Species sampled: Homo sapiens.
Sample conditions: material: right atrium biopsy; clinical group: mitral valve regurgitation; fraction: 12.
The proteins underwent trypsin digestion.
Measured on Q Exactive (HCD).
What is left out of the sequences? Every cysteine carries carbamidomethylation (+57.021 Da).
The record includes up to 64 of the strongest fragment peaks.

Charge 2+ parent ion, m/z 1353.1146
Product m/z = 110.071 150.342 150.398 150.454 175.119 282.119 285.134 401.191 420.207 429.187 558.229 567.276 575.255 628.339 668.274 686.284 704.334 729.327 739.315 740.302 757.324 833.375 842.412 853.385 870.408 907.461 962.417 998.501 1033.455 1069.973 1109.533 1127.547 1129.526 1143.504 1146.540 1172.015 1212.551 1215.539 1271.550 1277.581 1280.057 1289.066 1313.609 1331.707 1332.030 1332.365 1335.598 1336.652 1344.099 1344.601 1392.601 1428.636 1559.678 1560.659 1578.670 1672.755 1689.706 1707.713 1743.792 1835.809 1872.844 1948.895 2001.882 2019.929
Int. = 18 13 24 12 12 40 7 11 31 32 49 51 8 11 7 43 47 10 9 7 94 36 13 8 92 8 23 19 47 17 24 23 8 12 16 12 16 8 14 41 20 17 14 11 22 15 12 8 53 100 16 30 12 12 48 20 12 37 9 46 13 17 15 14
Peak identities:
420.207: y4
567.276: y5
704.334: y6
833.375: y7
962.417: y8
1033.455: y9
1146.540: y10
1277.581: y11
1392.601: y12
1578.670: y14
1707.713: y15
1835.809: y16
1948.895: y17
2019.929: y18
1212.551: y21++
282.119: b3
429.187: b4
558.229: b5
686.284: b6
757.324: b7
870.408: b8
998.501: b9
1127.547: b10
1313.609: b12
1428.636: b13
1559.678: b14
1672.755: b15
1743.792: b16
1872.844: b17
2001.882: b18
1069.973: b19++
1143.504: b20++
1172.015: b21++
1215.539: b22++
1280.057: b23++
1560.659: y14-H2O
1689.706: y15-H2O
668.274: b6-H2O
739.315: b7-H2O
740.302: b7-NH3
853.385: b8-NH3
1109.533: b10-H2O
1271.550: b23-NH3++
401.191: a4
729.327: a7
842.412: a8
1344.099: precursor-H2O++
1344.601: precursor-NH3++
285.134: HF internal
110.071: imm H
Top candidate: SGHFEQAIKEGEDMIAEEHFGSEK
Certainty: 99%
Modifications: none
Chemical formula: C116H173N31O42S
Error: +2.6 ppm
Share of listed intensity explained: 88%
Cleavages seen: 20 of 23
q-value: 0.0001
Protein match: Spectrin beta chain, non-erythrocytic 1 (SPTBN1, Q01082)
Taxon: Homo sapiens